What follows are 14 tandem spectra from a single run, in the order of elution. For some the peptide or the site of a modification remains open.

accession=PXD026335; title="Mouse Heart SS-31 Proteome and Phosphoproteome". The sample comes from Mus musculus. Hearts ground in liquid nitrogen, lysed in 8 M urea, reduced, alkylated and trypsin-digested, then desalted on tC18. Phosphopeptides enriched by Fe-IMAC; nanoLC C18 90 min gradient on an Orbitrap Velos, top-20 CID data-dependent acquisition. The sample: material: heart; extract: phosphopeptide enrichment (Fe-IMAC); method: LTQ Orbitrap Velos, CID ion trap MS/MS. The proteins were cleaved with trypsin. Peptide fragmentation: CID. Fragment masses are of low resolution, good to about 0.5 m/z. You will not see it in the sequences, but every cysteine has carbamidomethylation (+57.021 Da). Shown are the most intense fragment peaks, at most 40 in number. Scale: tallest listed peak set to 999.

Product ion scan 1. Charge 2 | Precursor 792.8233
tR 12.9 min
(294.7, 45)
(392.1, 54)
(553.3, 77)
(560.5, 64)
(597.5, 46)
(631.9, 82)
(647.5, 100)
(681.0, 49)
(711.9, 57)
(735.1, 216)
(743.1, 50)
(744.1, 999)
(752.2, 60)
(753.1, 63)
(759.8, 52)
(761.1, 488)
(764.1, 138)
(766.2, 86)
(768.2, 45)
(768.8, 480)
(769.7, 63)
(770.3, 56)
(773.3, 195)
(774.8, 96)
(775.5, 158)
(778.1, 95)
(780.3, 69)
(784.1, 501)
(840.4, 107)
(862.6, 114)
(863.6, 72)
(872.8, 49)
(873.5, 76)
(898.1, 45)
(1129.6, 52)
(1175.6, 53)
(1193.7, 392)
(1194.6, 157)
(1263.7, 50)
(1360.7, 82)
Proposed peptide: SHS[Phospho]PSM[Oxidation]SQSGSQLR
Confidence in the match: high
Other contenders: S[Phospho]HSPSM[Oxidation]SQSGSQLR (very low)
The site of the modification is ambiguous.
Molecular formula: C58H98N21O27PS; Calculated mass: 1583.6399 Da; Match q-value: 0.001; Protein's organism: Mus musculus; Residues whose order the peaks leave open: S1-H2, P4-M6, G10-R14
Peak labels for the leading candidate: b3 392.1, y5 560.5, y11^2 597.5, y12-H3PO4^2 631.9, y6 647.5, y12^2 681.0, precursor-H3PO4^2 744.1, y7 775.5, precursor-H2O^2 784.1, b8-H3PO4 840.4, y8 862.6, y8 M+1 863.6, y11-H2O 1175.6, y11 1193.7, y11 M+1 1194.6, y12 1360.7

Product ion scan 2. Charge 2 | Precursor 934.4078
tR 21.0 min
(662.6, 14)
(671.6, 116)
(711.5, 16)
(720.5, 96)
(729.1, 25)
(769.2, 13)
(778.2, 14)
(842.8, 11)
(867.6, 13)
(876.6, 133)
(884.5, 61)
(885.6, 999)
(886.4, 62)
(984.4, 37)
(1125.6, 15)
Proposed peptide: IAEDPSRDGPSPTS[Phospho]GSSK
Confidence in the match: very low
Other contenders: IAEDPSRDGPSPTSGSS[Phospho]K (very low); IAEDPSRDGPSPTSGS[Phospho]SK (very low); IAEDPSRDGPS[Phospho]PTSGSSK (very low)
The site of the modification is ambiguous.
Peak labels for the leading candidate: y14-H3PO4^2 or y13^2 671.6, y14^2 720.5, y15-H3PO4^2 729.1, b8 884.5, precursor-H3PO4^2 885.6, y10 984.4, b11 1125.6

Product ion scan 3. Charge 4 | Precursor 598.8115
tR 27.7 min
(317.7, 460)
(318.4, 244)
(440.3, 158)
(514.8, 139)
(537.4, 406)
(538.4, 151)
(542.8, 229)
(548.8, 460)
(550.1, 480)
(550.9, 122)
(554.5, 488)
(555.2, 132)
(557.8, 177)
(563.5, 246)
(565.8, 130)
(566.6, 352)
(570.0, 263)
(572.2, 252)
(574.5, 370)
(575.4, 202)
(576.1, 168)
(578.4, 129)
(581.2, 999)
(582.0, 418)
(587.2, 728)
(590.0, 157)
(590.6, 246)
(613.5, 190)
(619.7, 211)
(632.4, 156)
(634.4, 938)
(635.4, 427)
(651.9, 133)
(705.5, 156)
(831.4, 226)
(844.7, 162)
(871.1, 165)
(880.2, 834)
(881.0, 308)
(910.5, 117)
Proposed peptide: SVRPNLQDKRS[Phospho]PTQAPPPPAR
Confidence in the match: high
Molecular formula: C99H167N34O33P; Calculated mass: 2391.2172 Da; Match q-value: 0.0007; Protein's organism: Mus musculus; Residues whose order the peaks leave open: S1-N5, L6-D8, K9-Q14, P17-R21
Peak labels: y6^2 317.7, y4 or b4 440.3, y5 537.4, y5 M+1 538.4, b5 554.5, b14^3 563.5, precursor-H3PO4^4 574.5, b11-H3PO4^2 632.4, y6 634.4, y6 M+1 635.4, y7 705.5, b14^2 844.7, b15-H2O^2 or y16-H3PO4^2 871.1, b15^2 880.2, b8 910.5

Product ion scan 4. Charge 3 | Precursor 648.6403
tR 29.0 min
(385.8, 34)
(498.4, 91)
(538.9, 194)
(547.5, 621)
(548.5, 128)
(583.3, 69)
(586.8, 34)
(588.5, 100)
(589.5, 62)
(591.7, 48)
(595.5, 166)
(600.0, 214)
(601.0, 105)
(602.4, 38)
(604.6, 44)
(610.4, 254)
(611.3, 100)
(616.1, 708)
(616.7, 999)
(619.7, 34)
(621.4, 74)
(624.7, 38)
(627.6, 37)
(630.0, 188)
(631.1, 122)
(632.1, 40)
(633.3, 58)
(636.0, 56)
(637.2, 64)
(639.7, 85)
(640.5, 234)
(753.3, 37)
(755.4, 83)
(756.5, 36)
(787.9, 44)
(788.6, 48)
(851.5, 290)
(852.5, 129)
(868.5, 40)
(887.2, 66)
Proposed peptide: LEQHSQQPQLS[Phospho]PATSGR
Confidence in the match: high
Molecular formula: C77H127N26O31P; Calculated mass: 1942.8898 Da; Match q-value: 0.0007; Protein's organism: Mus musculus; Residues whose order the peaks leave open: L1-Q7, P8-Q9, P12-R17
Peak labels: y8-H3PO4^2 385.8, y10-H3PO4^2 498.4, y10^2 547.5, y6 588.5, b10^2 or b5 595.5, precursor-H3PO4^3 616.1, b11-H3PO4^2 630.0, y7 755.4, y7 M+1 756.5, b7 or y15^2 851.5, y8 868.5

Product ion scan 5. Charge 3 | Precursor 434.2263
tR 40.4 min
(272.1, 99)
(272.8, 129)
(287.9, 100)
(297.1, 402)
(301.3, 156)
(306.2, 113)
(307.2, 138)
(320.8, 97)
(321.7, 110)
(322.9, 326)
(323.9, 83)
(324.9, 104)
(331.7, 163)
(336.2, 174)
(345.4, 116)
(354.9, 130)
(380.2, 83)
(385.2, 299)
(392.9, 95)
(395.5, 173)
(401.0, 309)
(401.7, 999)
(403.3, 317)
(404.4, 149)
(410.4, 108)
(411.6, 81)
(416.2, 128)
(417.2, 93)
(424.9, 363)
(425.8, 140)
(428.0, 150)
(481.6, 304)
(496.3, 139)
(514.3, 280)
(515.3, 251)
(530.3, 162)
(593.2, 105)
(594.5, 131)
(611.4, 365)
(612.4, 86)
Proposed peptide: LKSS[Phospho]PPPLEPR
Confidence in the match: moderate
Other contenders: LKS[Phospho]SPPPLEPR (very low)
The site of the modification is ambiguous.
Protein's organism: Mus musculus
Peak labels for the leading candidate: y2 272.1, b5^2 or b6-H3PO4^2 297.1, a3 301.3, y5^2 306.2, y6^2 354.9, precursor-H3PO4^3 401.7, y7^2 403.3, y9-H3PO4^2 481.6, b4 or y4-H2O 496.3, y4 514.3, y9^2 530.3, b5 593.2, y10^2 594.5, y5 611.4, y5 M+1 612.4

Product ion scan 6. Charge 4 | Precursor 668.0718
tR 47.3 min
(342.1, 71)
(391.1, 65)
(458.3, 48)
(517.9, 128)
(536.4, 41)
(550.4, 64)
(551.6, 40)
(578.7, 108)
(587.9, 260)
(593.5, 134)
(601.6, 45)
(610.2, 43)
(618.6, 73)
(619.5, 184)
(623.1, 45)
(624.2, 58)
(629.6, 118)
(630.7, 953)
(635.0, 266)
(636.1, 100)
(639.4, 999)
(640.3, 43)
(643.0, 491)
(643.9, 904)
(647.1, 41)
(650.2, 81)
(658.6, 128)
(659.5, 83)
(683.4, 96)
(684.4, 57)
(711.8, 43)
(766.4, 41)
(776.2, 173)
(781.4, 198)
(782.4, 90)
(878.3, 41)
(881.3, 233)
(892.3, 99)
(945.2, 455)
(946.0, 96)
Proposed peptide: [Gln->pyro-Glu]-QGHREPVQGEIAHQPLQPTGPS[Phospho]SR
Confidence in the match: low
Other contenders: [Gln->pyro-Glu]-QGHREPVQGEIAHQPLQPTGPSS[Phospho]R (very low); [Gln->pyro-Glu]-QGHREPVQGEIAHQPLQPT[Phospho]GPSSR (very low)
The site of the modification is ambiguous.
Protein's organism: Mus musculus
Peak labels for the leading candidate: y7-H3PO4^2 342.1, y7^2 391.1, b8^2 458.3, b14^3 or y14-H2O^3 517.9, b16^3 587.9, b17^3 630.7, precursor-H3PO4^4 643.9, y7-H3PO4 683.4, b13^2 711.8, b14^2 or y14-H2O^2 776.2, y7 781.4, y7 M+1 782.4, b16^2 881.3, y8-NH3 892.3, b17^2 945.2

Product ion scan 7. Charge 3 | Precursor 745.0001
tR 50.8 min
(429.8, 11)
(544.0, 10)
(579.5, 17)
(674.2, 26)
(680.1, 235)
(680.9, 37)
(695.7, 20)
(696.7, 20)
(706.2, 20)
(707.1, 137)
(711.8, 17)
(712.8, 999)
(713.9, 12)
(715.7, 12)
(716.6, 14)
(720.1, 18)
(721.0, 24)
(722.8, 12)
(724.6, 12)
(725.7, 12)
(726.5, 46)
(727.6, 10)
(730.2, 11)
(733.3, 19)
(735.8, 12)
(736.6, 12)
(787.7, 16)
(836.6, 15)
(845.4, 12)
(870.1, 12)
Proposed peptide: RIS[Phospho]QTSQVS[Phospho]IDAAHGYSPR
Confidence in the match: very low
Other contenders: RIS[Phospho]QTS[Phospho]QVSIDAAHGYSPR (very low); RISQTS[Phospho]QVS[Phospho]IDAAHGYSPR (very low); RISQT[Phospho]SQVS[Phospho]IDAAHGYSPR (very low)
The site of the modification is ambiguous.
Peak labels for the leading candidate: precursor-H3PO4^3 712.8

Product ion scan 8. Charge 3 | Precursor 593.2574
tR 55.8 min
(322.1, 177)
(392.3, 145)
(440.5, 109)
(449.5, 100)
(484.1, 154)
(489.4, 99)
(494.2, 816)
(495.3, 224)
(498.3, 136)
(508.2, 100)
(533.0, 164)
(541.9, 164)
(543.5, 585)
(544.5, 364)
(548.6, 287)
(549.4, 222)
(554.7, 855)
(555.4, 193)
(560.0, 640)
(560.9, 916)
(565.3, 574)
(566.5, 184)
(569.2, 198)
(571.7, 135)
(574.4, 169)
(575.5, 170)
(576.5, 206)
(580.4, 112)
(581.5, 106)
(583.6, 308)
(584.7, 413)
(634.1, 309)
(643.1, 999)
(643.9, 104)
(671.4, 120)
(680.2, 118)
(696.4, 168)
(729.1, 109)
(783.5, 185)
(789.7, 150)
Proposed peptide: SLERPSS[Phospho]SASMAGDFR
Confidence in the match: low
Other contenders: SLERPSSS[Phospho]ASMAGDFR (very low); SLERPS[Phospho]SSASMAGDFR (very low); S[Phospho]LERPSSSASMAGDFR (very low)
The site of the modification is ambiguous.
Protein's organism: Mus musculus
Peak labels for the leading candidate: y2 322.1, y7^2 392.3, b9-H3PO4^2 449.5, b9-H2O^2 489.4, y4 494.2, y4 M+1 495.3, b9^2 498.3, b10^2 541.9, y10^2 554.7, precursor-H3PO4^3 560.9, y5 565.3, y5 M+1 566.5, b5 583.6, b12^2 643.1, b13^2 671.4, y6 696.4, b14^2 729.1, y7 783.5, y14^2 789.7

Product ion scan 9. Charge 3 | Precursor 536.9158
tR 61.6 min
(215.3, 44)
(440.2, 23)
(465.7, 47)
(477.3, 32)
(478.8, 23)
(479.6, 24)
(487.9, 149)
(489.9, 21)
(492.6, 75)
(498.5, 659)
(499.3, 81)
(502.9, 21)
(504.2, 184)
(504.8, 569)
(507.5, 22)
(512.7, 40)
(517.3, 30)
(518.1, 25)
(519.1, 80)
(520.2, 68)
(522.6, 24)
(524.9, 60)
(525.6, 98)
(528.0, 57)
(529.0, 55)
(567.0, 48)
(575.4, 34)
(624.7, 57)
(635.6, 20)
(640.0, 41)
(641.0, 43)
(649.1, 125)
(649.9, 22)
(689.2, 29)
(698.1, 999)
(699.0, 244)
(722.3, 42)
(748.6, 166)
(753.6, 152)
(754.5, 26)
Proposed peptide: LTFDSSFS[Phospho]PNTGKK
Confidence in the match: moderate
Other contenders: LTFDSSFSPNT[Phospho]GKK (very low); LTFDS[Phospho]SFSPNTGKK (very low); LTFDSS[Phospho]FSPNTGKK (very low)
The site of the modification is ambiguous.
Protein's organism: Mus musculus
Peak labels for the leading candidate: b2 215.3, b4 477.3, y10^2 567.0, y11-H3PO4^2 575.4, y12-H3PO4^2 649.1, y12^2 698.1, y13^2 748.6

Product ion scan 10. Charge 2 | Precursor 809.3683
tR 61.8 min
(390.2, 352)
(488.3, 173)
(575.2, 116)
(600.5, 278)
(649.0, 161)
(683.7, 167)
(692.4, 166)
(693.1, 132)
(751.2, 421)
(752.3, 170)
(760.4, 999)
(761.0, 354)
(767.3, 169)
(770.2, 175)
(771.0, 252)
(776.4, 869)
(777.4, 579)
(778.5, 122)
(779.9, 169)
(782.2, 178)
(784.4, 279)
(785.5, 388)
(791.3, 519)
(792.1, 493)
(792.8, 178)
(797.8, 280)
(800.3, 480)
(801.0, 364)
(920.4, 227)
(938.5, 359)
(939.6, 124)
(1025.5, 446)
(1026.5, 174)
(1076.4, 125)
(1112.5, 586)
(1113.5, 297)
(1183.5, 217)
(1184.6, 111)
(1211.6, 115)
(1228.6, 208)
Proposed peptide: SFSLASSGNS[Phospho]PISQR
Confidence in the match: very high
Molecular formula: C64H105N20O27P; Calculated mass: 1616.7196 Da; Protein's organism: Mus musculus; Residues whose order the peaks leave open: S1-F2, G8-N9, P11-I12, S13-R15
Peak labels: y3 390.2, b5-H2O 488.3, y5 600.5, y12^2 649.0, y13^2 692.4, precursor-H3PO4^2 760.4, y6 767.3, precursor-H2O^2 800.3, b10-H3PO4 or y8-H2O 920.4, y8 938.5, y8 M+1 939.6, y9 1025.5, y9 M+1 1026.5, y10 1112.5, y10 M+1 1113.5, y11 1183.5, y11 M+1 1184.6, b12-NH3 1211.6, b12 1228.6

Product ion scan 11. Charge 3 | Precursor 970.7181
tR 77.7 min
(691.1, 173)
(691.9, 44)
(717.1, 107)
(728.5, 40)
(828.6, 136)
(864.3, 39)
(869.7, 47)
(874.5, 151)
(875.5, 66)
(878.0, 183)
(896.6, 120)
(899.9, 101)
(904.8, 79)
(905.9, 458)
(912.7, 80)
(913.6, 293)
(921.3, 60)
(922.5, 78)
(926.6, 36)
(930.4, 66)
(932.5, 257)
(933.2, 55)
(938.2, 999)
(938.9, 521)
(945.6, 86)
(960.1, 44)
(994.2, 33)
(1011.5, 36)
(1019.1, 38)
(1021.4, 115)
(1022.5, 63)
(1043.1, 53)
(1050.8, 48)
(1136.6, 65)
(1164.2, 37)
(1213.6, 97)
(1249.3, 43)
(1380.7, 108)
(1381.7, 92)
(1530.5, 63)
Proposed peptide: MGQAGS[Phospho]TIS[Phospho]NSHAQPFDFPDDSQNAK
Confidence in the match: very low
Other contenders: MGQAGS[Phospho]TISNS[Phospho]HAQPFDFPDDSQNAK (very low)
The site of the modification is ambiguous.
Peak labels for the leading candidate: y12^2 691.1, b14-H3PO4^2 717.1, b8-H3PO4 728.5, y8 874.5, y8 M+1 875.5, b17-H3PO4^2 896.6, precursor-H3PO4^3 938.2, b17^2 945.6, y18-H3PO4^2 994.2, y9 1021.4, y9 M+1 1022.5, y18^2 1043.1, y19-H3PO4^2 1050.8, y10 1136.6, y12 1380.7, y12 M+1 1381.7, b14 1530.5

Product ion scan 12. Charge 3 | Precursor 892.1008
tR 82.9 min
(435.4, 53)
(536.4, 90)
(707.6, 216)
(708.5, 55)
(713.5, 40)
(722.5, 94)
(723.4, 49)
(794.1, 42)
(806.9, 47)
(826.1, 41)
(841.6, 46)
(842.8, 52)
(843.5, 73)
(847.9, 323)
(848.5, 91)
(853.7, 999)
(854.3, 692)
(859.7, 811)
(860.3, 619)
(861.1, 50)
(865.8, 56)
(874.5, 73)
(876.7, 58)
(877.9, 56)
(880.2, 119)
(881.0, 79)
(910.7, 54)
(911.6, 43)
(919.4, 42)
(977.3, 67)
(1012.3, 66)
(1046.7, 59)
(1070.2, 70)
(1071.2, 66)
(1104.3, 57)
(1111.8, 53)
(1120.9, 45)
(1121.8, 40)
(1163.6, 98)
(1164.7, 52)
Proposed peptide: ATSRPINLGPSS[Phospho]PNTEIHWTPYR
Confidence in the match: moderate
Other contenders: ATSRPINLGPS[Phospho]SPNTEIHWTPYR (very low)
The site of the modification is ambiguous.
Protein's organism: Mus musculus
Peak labels for the leading candidate: y3 435.4, y4 536.4, y11^2 707.6, y5 722.5, y6-H2O 841.6, b8 853.7, b9 910.7, b18^2 977.3, b19^2 1070.2, b12-H3PO4 1163.6, b12-H3PO4 M+1 1164.7

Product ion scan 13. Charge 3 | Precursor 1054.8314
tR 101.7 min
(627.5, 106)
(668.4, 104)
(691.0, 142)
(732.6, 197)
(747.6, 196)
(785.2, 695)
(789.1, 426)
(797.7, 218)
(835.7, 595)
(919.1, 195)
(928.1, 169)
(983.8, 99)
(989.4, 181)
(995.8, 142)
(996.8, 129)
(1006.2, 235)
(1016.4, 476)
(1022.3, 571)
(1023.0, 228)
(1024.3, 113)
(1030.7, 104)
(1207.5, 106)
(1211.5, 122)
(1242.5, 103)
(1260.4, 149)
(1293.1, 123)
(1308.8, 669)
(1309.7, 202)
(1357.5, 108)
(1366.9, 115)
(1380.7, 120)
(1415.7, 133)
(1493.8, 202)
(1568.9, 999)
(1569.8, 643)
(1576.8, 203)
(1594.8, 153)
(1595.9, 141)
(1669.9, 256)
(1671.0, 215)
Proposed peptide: GICES[Phospho]PDKVSQVLTPYPSESLDTFVDAK
Confidence in the match: moderate
Other contenders: GICESPDKVS[Phospho]QVLTPYPSESLDTFVDAK (very low)
The site of the modification is ambiguous.
Protein's organism: Mus musculus
Peak labels for the leading candidate: b12^2 691.0, b13^2 747.6, y14^2 785.2, b14-H2O^2 789.1, b15-H3PO4^2 797.7, y15^2 835.7, b16-H2O^2 919.1, precursor-H3PO4^3 1022.3, b22^2 1242.5, y12 1308.8, y12 M+1 1309.7, b12 1380.7, b25^2 1415.7, b13 1493.8, y14 1568.9, y14 M+1 1569.8, b14-H2O 1576.8, b14 1594.8, b14 M+1 1595.9, y15 1669.9, y15 M+1 1671.0

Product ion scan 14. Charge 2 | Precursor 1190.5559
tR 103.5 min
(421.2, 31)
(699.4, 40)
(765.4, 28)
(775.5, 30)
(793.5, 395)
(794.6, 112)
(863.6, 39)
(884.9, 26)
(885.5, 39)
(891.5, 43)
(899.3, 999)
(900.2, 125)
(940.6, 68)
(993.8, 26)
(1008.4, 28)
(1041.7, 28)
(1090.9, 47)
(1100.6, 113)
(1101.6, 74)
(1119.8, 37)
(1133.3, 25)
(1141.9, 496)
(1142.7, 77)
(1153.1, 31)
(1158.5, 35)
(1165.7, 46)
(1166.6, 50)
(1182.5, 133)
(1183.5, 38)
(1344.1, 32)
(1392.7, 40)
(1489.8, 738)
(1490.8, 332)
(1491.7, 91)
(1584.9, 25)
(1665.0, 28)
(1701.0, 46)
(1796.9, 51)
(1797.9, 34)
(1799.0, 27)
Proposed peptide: SLAMT[Phospho]PPLPPLPEASVYDMDR
Confidence in the match: moderate
Other contenders: S[Phospho]LAMTPPLPPLPEASVYDMDR (very low)
The site of the modification is ambiguous.
Protein's organism: Mus musculus
Peak labels for the leading candidate: y3 421.2, y5 699.4, b8-H3PO4 793.5, b8-H3PO4 M+1 794.6, a8 863.6, y7 885.5, b8 891.5, y16^2 899.3, y17-H3PO4^2 940.6, y19-H3PO4^2 1041.7, b11-H3PO4 1100.6, b11-H3PO4 M+1 1101.6, precursor-H3PO4^2 1141.9, y10 1182.5, y10 M+1 1183.5, y12 1392.7, y13 1489.8, y13 M+1 1490.8, y14-H2O 1584.9, y16 1796.9, y16 M+1 1797.9